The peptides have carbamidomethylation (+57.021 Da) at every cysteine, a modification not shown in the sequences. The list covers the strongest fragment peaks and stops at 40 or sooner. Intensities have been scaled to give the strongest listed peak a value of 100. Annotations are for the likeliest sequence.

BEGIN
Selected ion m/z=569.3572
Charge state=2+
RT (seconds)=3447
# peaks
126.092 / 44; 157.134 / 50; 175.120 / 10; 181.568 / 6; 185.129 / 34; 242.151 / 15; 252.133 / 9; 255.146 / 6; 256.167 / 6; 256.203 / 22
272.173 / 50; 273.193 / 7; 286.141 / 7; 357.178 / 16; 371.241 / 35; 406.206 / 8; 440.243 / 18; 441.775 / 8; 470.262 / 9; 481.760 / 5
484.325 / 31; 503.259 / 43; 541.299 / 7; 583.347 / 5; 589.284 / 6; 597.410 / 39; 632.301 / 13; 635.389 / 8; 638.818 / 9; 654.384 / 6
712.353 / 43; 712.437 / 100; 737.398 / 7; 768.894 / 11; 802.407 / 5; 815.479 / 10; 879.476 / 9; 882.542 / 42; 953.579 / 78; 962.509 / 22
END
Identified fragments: {"175.120": "y1 +R", "272.173": "y2 +P", "371.241": "y3 +V", "484.325": "y4 +I", "597.410": "y5 +L", "712.437": "y6 +D", "882.542": "y7 +K(ac)", "441.775": "y7(2+)", "953.579": "y8 +A", "185.129": "b2 +AL", "256.167": "b3 +A", "541.299": "b5 +K(ac)D", "654.384": "b6 +L", "255.146": "y2-NH3", "157.134": "a2", "242.151": "AK(ac) internal", "286.141": "K(ac)D internal", "357.178": "AK(ac)D internal", "470.262": "LAK(ac)D internal", "126.092": "imm K(ac)-NH3"}
Peptide matches:
1. ALAK(ac)DLIVPR | 0.99
Modified residues: acetylation on K4
Precursor error: +7.1 ppm
Share of listed intensity explained: 69%
Bonds covered: 8 of 9
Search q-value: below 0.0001
Protein match: Large subunit GTPase 1 (LSG1, P53145)
Protein positions: 129-138
Species: Saccharomyces cerevisiae
Residues whose order the peaks leave open: A1-L2

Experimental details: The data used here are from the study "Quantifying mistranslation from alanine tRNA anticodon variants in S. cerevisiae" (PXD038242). Species: Saccharomyces cerevisiae. Sample details: material: cells; medium: medium lacking leucine and uracil. Proteins were proteolysed with trypsin. Fragmentation: HCD; instrument: Orbitrap Eclipse.